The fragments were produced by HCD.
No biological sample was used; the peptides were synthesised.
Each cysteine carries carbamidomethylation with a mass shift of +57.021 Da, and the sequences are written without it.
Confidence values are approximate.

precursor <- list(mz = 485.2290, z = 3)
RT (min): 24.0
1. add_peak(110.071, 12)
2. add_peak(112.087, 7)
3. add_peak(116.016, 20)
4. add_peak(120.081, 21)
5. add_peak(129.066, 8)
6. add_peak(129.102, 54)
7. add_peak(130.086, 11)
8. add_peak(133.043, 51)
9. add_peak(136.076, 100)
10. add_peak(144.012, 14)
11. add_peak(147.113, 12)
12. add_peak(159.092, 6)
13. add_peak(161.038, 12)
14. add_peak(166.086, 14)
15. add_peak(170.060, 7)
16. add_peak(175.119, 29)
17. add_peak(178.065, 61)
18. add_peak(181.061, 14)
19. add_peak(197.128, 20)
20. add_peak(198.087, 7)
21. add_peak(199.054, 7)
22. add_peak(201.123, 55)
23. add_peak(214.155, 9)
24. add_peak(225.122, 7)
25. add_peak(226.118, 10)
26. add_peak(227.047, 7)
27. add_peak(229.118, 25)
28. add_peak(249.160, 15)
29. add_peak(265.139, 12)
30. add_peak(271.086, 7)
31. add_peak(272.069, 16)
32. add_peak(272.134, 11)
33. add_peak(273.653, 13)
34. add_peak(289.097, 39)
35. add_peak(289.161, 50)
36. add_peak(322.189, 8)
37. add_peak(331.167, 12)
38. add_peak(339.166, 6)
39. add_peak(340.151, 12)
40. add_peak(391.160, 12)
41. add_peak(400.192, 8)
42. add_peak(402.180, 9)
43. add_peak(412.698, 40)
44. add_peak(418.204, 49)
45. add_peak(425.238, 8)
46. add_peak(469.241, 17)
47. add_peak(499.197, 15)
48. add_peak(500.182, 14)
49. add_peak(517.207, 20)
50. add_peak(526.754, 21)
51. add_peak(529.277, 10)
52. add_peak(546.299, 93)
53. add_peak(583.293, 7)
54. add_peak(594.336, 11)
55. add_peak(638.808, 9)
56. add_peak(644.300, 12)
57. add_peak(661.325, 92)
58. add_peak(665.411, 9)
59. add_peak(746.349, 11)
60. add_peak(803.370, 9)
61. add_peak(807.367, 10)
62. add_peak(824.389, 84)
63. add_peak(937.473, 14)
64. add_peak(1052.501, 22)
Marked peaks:
- y_1 +R, 175.119
- y_2 +N, 289.161
- y_3 +E, 418.204
- y_4 +K, 546.299
- y_4++, 273.653
- y_5 +D, 661.325
- y_5++, 331.167
- y_6 +Y, 824.389
- y_6++, 412.698
- y_7 +I, 937.473
- y_7++, 469.241
- y_8 +D, 1052.501
- y_8++, 526.754
- y_9++ +I, 583.293
- b_2 +CQ, 289.097
- b_3 +I, 402.180
- b_4 +D, 517.207
- y_2-NH3, 272.134
- y_3-H2O, 400.192
- y_4-NH3, 529.277
- y_4-NH3++, 265.139
- y_5-NH3, 644.300
- y_6-NH3, 807.367
- y_10-NH3++, 638.808
- b_2-H2O, 271.086
- b_2-NH3, 272.069
- b_4-H2O, 499.197
- b_4-NH3, 500.182
- a_1, 133.043
- int ID-CO, 201.123
- int ID, 229.118
- imm. R-NH3, 112.087
- imm. Y, 136.076
Hits:
#1 CQIDIYDKENR [99%]
Modified residues: only the fixed ones | Mass error: -1.1 ppm | Backbone bonds with an ion: 9 of 10 | Neutral mass: 1452.665 Da | Stretches of unproven order: C1-Q2